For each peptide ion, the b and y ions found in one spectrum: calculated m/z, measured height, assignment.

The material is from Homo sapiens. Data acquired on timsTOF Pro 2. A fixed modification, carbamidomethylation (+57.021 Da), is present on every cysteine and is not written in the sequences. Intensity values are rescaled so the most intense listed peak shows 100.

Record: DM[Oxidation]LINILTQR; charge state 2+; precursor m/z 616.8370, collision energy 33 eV
(630.393,100) <y5>
(404.225,74) <y3>
(517.309,51) <y4>
(970.604,49) <y8>
(857.520,42) <y7>
(744.436,38) <y6>
(263.070,37) <b2>

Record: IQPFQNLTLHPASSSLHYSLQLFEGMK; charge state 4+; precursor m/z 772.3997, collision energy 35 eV
(676.837,100) <y11^2>
(242.150,90) <b2>
(1016.501,65) <y18^2>
(724.370,57) <y6>
(1215.608,55) <y10>
(464.217,49) <y4>
(936.492,46) <b17^2>
(1192.647,39) <b10>
(852.428,28) <y7>
(965.512,26) <y8>
(1052.544,18) <y9>
(947.972,16) <y17^2>

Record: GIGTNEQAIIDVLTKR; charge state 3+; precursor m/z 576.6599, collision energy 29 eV
(779.433,100) <y14^2>
(844.525,88) <y7>
(957.609,88) <y8>
(750.923,77) <y13^2>
(517.346,71) <y4>
(366.224,70) <y6^2>
(700.399,67) <y12^2>
(884.447,53) <b9>
(643.377,52) <y11^2>
(731.441,47) <y6>
(1112.558,38) <b11>
(1028.646,37) <y9>
(771.363,33) <b8>
(1156.705,31) <y10>
(616.414,31) <y5>

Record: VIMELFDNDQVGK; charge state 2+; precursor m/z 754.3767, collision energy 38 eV
(344.200,100) <b3>
(922.427,79) <y8>
(1035.510,69) <y9>
(473.243,63) <b4>
(1164.553,53) <y10>
(660.331,47) <y6>
(1295.594,47) <y11>